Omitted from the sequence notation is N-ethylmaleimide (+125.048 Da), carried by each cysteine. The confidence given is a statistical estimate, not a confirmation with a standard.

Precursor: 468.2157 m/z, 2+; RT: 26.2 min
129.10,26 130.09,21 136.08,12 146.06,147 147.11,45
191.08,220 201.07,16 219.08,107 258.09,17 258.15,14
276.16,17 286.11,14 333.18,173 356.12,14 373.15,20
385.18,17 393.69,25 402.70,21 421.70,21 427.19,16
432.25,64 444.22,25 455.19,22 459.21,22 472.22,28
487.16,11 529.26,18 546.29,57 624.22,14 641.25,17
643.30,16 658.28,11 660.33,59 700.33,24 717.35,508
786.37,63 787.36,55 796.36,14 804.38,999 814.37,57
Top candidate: MSGNNVGEK, probability 99%
Mass error: -1.1 ppm | Matched intensity: 87% | Bond coverage: 8 of 8 | Measured neutral mass: 934.417 Da | Cleavage: one end was not made by the enzyme | Order not fixed by the main ion series: none
Marked peaks: 129.10: y1-H2O; 130.09: y1-NH3; 147.11: y1; 191.08: a2; 201.07: b2-H2O; 219.08: b2; 258.09: b3-H2O; 258.15: y2-H2O; 276.16: y2; 286.11: int GNN; 333.18: y3; 373.15: int SGNN; 385.18: int GNNV; 393.69: y8-H2O²⁺; 402.70: y8²⁺; 432.25: y4; 459.21: p-H2O²⁺; 487.16: b5-NH3; 529.26: y5-NH3; 546.29: y5; 643.30: y6-NH3; 660.33: y6; 700.33: y7-NH3; 717.35: y7; 786.37: y8-H2O; 787.36: y8-NH3; 804.38: y8

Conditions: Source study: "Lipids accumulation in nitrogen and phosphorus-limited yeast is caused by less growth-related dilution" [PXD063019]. Organisms in this study: Yarrowia lipolytica and Rhodotorula toruloides. Experimental condition: strain: IFO0880; material: cells; method: label-free data-dependent acquisition, Orbitrap Fusion Lumos. Digestion protease: trypsin. The experiment used HCD for fragmentation.